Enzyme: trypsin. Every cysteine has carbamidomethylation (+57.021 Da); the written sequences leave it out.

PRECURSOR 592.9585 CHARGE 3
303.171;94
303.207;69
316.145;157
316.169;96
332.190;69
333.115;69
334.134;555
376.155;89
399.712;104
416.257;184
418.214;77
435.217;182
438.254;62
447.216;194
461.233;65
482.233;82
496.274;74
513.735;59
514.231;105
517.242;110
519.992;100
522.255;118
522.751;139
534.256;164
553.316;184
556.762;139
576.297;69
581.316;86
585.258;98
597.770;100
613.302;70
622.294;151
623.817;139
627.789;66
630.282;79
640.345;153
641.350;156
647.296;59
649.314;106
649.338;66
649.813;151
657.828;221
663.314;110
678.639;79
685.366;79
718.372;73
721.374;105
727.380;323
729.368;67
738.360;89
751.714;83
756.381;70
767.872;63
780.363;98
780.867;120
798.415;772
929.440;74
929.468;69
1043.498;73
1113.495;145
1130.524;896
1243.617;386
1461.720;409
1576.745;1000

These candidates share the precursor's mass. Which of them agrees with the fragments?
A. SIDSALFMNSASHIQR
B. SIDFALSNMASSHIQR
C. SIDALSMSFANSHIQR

B - SIDFALSNMASSHIQR. Compare the matched b and y ions: 10 for A, 16 for B and 6 for C.

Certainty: secure
Explained peaks: 303.171 -> y2, 416.257 -> y3, 553.316 -> y4, 640.345 -> y5, 727.380 -> y6, 798.415 -> y7, 399.712 -> y7++, 929.468 -> y8, 1043.498 -> y9, 522.255 -> y9++, 1130.524 -> y10, 1243.617 -> y11, 657.828 -> y12++, 1461.720 -> y13, 1576.745 -> y14, 316.145 -> b3, 534.256 -> b5, 513.735 -> y9-NH3++, 1113.495 -> y10-NH3, 556.762 -> y10-H2O++, 613.302 -> y11-H2O++, 649.314 -> y12-NH3++, 780.363 -> y14-NH3++, 649.813 -> y12-NH3++ M+1, 780.867 -> y14-NH3++ M+1